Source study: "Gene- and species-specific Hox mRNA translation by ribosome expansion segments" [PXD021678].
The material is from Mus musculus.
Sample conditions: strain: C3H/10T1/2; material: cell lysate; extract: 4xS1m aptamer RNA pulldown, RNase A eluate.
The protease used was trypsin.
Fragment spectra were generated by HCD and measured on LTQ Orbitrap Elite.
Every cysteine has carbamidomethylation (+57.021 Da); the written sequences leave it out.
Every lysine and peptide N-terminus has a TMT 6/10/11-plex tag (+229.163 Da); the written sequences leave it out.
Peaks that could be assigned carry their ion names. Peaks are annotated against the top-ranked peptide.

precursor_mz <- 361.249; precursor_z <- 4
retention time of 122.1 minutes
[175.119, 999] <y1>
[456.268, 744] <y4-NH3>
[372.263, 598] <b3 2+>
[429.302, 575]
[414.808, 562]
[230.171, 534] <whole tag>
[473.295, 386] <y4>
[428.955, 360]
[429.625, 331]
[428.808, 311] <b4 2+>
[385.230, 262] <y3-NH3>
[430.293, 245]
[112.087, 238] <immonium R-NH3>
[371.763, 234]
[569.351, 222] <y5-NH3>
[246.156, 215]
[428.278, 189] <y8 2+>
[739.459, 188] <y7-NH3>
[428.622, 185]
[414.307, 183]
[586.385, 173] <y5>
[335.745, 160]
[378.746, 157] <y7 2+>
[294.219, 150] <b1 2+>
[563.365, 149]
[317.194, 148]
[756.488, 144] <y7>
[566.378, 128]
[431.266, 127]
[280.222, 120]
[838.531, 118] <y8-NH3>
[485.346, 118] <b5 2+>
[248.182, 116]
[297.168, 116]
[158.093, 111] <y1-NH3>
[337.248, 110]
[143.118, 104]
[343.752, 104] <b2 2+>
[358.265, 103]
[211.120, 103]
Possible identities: {"KVGLIAARR": "confident"}
Mods: only the fixed ones; From protein: Large ribosomal subunit protein uL2 (Rpl8, P62918); Location: 234-242; Species: Mus musculus; Order not shown by the fragments: A6-R8